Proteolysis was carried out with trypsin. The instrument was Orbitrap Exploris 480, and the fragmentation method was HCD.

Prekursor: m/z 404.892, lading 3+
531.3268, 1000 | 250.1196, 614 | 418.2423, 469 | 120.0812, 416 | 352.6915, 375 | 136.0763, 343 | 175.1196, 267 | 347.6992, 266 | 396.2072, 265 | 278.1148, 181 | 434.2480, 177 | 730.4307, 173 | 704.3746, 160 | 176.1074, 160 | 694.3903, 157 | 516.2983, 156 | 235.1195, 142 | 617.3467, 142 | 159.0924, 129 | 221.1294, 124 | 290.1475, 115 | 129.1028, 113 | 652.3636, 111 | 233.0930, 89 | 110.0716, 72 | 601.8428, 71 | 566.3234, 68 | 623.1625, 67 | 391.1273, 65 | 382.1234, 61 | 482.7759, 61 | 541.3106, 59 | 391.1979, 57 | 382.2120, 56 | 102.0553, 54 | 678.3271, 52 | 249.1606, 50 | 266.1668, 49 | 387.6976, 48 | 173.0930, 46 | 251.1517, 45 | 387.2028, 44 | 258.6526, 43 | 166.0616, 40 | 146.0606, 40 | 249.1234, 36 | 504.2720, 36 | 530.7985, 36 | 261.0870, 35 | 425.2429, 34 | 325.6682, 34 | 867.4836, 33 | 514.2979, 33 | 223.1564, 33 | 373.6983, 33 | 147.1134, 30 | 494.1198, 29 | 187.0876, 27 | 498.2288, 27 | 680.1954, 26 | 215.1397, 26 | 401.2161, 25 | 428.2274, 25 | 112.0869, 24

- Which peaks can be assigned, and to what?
  immonium F (120.0812), y1 (175.1196), y7^2 (434.2480), y6 (730.4307), y4 (516.2983), y5 (617.3467), a2 (221.1294), immonium H (110.0716), y8^2 (482.7759), y4^2 (258.6526), b2 (249.1234), y7-H2O^2 (425.2429), y7 (867.4836), immonium R-NH3 (112.0869)

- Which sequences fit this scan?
  FTPHLTPMIR
ID confidence: 0.99

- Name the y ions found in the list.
  y1, y4, y5, y6, y7 and y8.

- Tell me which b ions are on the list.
  b2.